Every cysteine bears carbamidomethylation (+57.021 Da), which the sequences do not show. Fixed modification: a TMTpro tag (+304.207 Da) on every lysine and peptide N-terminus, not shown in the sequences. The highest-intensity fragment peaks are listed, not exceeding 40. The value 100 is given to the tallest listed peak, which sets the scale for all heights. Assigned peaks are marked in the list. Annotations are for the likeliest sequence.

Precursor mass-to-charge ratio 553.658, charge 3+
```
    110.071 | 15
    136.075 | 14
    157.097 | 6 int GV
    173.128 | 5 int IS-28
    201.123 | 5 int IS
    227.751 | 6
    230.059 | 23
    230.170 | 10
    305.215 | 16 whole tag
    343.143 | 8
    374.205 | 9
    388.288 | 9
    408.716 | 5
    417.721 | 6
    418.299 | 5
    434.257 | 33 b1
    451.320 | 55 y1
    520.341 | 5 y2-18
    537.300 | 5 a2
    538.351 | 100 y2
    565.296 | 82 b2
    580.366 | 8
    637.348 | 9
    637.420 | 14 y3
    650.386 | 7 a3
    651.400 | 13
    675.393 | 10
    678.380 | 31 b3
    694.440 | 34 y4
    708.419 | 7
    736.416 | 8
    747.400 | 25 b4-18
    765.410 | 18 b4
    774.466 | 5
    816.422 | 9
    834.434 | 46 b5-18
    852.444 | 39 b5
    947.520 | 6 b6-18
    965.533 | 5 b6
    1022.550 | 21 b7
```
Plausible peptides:
1. EMISSLGVSK, 99%
Theoretical neutral mass: 1657.9570 Da
Bond coverage: 9 of 9
From protein: DNA repair protein RAD50 (RAD50, Q92878)
Taxon: Homo sapiens
Order taken from the database: none

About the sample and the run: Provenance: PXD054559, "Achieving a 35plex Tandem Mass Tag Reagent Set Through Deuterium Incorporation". Taxon: Homo sapiens. Recorded for this sample: material: cells. Digestion enzyme: trypsin. Method used for fragmentation: HCD.